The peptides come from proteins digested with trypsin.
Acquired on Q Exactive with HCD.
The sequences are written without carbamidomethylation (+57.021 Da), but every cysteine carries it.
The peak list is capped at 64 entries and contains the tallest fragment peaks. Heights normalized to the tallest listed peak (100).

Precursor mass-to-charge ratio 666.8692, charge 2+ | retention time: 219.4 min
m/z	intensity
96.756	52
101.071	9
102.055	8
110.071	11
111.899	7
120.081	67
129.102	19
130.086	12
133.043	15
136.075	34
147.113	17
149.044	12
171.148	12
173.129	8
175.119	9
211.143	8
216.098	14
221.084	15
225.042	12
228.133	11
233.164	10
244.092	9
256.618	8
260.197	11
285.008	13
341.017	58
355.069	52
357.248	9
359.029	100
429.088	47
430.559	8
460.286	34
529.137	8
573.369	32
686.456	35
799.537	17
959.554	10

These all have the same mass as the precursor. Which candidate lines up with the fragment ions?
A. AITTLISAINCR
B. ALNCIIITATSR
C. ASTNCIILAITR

C; ASTNCIILAITR.

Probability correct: 99%
Marked peaks: y6 = 686.456, y4 = 460.286, y5 = 573.369, y7 = 799.537, immonium C(cam) = 133.043, y8 = 959.554, y1 = 175.119